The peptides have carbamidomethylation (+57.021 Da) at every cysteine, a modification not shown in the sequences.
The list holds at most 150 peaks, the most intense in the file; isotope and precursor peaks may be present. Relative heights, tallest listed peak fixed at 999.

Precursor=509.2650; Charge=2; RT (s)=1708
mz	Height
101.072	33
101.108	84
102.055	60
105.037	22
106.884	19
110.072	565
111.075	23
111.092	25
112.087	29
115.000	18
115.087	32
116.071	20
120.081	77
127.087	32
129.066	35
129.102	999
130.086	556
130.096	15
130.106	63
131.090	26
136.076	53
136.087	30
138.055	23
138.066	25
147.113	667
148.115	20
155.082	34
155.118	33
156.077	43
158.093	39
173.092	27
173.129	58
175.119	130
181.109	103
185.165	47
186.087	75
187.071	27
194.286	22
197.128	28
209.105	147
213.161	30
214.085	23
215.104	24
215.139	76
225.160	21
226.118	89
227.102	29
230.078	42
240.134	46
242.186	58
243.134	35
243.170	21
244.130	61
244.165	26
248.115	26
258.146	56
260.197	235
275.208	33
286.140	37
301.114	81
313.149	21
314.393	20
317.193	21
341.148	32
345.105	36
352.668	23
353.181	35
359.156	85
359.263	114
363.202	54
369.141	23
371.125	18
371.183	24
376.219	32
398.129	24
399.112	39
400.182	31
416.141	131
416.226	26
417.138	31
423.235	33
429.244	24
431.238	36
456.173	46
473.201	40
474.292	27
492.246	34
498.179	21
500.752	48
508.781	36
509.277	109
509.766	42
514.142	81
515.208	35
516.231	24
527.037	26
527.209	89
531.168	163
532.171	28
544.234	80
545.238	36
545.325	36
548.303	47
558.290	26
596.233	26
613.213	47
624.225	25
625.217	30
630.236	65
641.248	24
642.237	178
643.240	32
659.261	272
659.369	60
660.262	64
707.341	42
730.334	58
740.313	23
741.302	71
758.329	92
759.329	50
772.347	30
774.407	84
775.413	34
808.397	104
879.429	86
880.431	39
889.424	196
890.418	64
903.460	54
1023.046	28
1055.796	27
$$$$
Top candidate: KDDNADVLK (0.99)
Modifications: none
Molecular formula: C42H72N12O17
Calculated monoisotopic mass: 1016.5138 Da
Share of listed intensity explained: 55%
Bond coverage: 8 of 8
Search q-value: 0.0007
Neutral mass: 1016.515 Da
Order not fixed by the main ion series: none
Annotation: 129.102 = y(1)-H2O; 147.113 = y(1); 130.086 = y(1)-NH3; 659.261 = b(6); 260.197 = y(2); 889.424 = y(8); 642.237 = b(6)-NH3; 416.141 = int. DDNA; 359.263 = y(3); 758.329 = b(7); 226.118 = b(2)-H2O; 527.209 = b(5)-NH3; 359.156 = b(3); 101.108 = a(1); 774.407 = y(7); 301.114 = int. DNA; 544.234 = b(5); 741.302 = b(7)-NH3; 660.262 = b(6) M+1; 130.106 = y(1)-H2O M+1; 244.130 = b(2); 659.369 = y(6); 242.186 = y(2)-H2O; 730.334 = a(7); 759.329 = b(7) M+1; 500.752 = p-NH3++; 456.173 = b(4)-NH3; 473.201 = b(4); 286.140 = int. ADV; 345.105 = int. DDN; 545.238 = b(5) M+1; 545.325 = y(5); 775.413 = y(7) M+1; 643.240 = b(6)-NH3 M+1; 341.148 = b(3)-H2O; 400.182 = int. NADV; 227.102 = b(2)-NH3; 474.292 = y(4); 131.090 = y(1)-NH3 M+1; 641.248 = b(6)-H2O; 740.313 = b(7)-H2O; 243.170 = y(2)-NH3; 148.115 = y(1) M+1
Apparently also in the isolation window: HATFENAAR (2+, m/z 508.75): 175.119 = y(1); 317.193 = y(3); 431.238 = y(4); 707.341 = y(6); 808.397 = y(7); 879.429 = y(8)

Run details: Species sampled: Arabidopsis thaliana. Digest: trypsin. MS/MS on Q Exactive Plus, fragmentation by HCD.